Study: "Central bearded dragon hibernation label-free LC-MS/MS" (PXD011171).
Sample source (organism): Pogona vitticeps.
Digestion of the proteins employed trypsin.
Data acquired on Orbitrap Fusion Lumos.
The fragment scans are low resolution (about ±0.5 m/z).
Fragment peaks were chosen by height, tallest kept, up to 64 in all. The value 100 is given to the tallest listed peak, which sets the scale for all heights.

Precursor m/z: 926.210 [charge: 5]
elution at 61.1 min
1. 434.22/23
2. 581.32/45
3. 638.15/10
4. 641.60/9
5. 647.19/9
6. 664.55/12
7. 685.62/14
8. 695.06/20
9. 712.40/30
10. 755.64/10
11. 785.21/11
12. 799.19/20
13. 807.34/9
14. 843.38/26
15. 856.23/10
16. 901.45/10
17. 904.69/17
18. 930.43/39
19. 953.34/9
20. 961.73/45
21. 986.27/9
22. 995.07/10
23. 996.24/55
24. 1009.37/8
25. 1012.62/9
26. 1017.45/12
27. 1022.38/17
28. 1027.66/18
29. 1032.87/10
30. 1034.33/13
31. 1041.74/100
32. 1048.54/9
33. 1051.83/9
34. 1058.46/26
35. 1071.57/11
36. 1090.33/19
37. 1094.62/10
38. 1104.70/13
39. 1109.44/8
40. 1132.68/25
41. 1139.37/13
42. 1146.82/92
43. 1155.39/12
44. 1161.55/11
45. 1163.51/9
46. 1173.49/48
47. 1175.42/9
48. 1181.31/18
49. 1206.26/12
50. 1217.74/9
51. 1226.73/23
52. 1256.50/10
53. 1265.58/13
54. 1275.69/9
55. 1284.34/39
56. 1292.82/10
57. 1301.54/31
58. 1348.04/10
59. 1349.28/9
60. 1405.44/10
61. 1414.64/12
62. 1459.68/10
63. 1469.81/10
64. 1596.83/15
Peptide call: KAREGVMEFLLANHPLDC[+57.0215]PIC[+57.0215]DQGGEC[+57.0215]DLQDQSMMFGSDR (confidence 0.99)
Chemical formula: C191H300N56O66S6
Explained intensity: 59%
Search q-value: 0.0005
Source protein: NADH-ubiquinone oxidoreductase 75 kDa subunit, mitochondrial (NDUFS1, A0ABM5EMY0)
Organism: Pogona vitticeps
Precursor neutral mass: 4626.014 Da
Fragment ions:
- y4, 434.22
- y5, 581.32
- b11^2+, 638.15
- y6, 712.40
- b14^2+, 799.19
- y7, 843.38
- b8, 901.45
- y8, 930.43
- b17^2+, 961.73
- b18^2+, 1041.74
- b9, 1048.54
- y9, 1058.46
- b19^2+, 1090.33
- b20^2+, 1146.82
- b10, 1161.55
- y10, 1173.49
- b21-H2O^2+, 1217.74
- b21^2+, 1226.73
- b22^2+, 1284.34
- y11, 1301.54
- b23^2+, 1348.04
- b25^2+, 1405.44
- y12, 1414.64
- b26^2+, 1469.81
- b14, 1596.83